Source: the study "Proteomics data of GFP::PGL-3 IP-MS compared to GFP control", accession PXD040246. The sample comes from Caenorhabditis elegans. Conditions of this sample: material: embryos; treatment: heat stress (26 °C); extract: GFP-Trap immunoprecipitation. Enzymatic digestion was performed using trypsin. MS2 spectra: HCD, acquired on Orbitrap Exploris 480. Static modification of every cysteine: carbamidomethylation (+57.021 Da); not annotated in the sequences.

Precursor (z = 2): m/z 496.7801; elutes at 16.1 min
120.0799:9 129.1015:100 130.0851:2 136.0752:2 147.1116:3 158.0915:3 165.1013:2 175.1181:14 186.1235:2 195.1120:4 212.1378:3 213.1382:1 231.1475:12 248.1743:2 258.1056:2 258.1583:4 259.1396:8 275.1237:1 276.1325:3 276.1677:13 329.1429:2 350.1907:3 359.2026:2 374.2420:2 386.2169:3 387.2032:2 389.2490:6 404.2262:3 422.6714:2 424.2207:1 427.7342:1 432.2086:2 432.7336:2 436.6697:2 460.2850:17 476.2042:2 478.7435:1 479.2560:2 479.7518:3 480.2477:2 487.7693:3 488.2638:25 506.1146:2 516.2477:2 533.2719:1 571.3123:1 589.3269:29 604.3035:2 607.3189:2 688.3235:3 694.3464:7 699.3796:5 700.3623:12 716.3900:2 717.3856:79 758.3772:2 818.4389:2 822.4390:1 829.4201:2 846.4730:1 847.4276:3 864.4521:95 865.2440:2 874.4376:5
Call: KFQEALTR
Probability: 99%
Molecular formula: C44H73N13O13; Precursor error: +0.6 ppm; Matched intensity: 67%; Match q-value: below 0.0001; Precursor neutral mass: 991.546 Da; Residues whose order the peaks leave open: none
Ion assignments:
Imm-F 120.08
y1-17 158.09
y1 175.12
a2 248.17
int(QE) 258.11
b2-18 258.16
b2-17 259.14
int(FQ) 276.13
b2 276.17
int(QEA) 329.14
b6-18(2+) 350.19
b6(2+) 359.20
b3-18 386.22
b3-17 387.20
y3 389.25
b3 404.23
y7-17(2+) 424.22
y7(2+) 432.73
y4 460.29
p-18(2+) 487.77
p-17(2+) 488.26
b4-17 516.25
b4 533.27
y5-18 571.31
y5 589.33
b5 604.30
b6-18 699.38
b6-17 700.36
b6 717.39
b7 818.44
y7-17 847.43
y7 864.45